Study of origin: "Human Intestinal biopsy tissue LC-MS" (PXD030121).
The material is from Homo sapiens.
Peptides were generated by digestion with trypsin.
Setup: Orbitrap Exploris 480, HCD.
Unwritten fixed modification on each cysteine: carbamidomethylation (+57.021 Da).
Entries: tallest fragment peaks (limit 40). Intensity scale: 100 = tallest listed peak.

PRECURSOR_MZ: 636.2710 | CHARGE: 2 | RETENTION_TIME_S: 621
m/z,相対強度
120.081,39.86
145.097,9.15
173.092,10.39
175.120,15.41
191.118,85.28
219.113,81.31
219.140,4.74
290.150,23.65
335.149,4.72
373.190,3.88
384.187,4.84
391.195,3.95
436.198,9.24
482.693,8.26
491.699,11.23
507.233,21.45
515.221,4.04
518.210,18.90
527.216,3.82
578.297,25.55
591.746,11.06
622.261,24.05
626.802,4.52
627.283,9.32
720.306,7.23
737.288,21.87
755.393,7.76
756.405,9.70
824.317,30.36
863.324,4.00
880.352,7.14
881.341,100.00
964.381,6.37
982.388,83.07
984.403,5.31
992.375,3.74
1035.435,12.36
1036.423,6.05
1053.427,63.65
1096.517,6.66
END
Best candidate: AFATGSDDATCR (prob. 99%)
PTMs: only the fixed ones
Monoisotopic mass: 1270.5248 Da
Precursor error: +2.1 ppm
Intensity explained: 85%
Termini: one end was not made by the enzyme
Order taken from the database: A1-F2
Fragment assignments:
- 120.08: immonium F
- 145.10: AT-CO internal
- 173.09: AT internal
- 175.12: y1
- 191.12: a2
- 219.11: b2
- 290.15: b3
- 335.15: y2
- 373.19: b4-H2O
- 391.20: b4
- 436.20: y3
- 482.69: y9-H2O 2+
- 491.70: y9 2+
- 507.23: y4
- 518.21: y10-H2O 2+
- 527.22: y10 2+
- 591.75: y11-H2O 2+
- 622.26: y5
- 737.29: y6
- 824.32: y7
- 863.32: y8-H2O
- 881.34: y8
- 964.38: y9-H2O
- 982.39: y9
- 1053.43: y10